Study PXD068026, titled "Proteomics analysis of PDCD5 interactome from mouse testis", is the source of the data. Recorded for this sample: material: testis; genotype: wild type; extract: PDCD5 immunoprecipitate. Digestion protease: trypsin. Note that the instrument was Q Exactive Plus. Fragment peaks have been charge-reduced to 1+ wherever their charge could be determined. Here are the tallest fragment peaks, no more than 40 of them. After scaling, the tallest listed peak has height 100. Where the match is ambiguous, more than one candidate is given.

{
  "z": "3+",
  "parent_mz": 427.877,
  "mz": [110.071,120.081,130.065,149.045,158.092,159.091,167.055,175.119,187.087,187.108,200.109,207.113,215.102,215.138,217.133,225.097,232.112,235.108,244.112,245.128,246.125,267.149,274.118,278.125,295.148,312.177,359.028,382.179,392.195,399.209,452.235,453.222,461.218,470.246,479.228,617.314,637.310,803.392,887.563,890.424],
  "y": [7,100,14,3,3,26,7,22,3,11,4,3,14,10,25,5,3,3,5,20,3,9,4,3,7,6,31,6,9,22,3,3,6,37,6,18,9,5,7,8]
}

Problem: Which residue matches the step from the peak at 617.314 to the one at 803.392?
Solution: For a gap of 186.078, the match is tryptophan (W), with residue mass 186.079.

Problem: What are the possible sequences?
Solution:
  PFFSWFASHR (firm, 99%)

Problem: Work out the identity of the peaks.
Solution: 120.081 imm. F; 470.246 y4; 159.091 imm. W; 217.133 a2; 175.119 y1; 399.209 y3; 245.128 b2; 617.314 y5; 392.195 b3; 890.424 y7; 110.071 imm. H; 295.148 y2-NH3; 461.218 b4-H2O; 479.228 b4; 312.177 y2; 382.179 y3-NH3; 225.097 int(SH); 803.392 y6; 274.118 int(SW); 200.109 y3(2+); 246.125 int(SW-CO); 158.092 y1-NH3; 453.222 y4-NH3; 207.113 int(FS-CO); 452.235 y4-H2O; 235.108 int(FS)

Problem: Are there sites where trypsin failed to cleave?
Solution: No.

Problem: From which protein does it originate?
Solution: F-box/WD repeat-containing protein 5 (Fbxw5, Q9QXW2), residues 563 to 572.

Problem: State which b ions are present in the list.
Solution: b2, b3 and b4.

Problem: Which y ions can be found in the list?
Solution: y1, y2, y3, y4, y5, y6 and y7.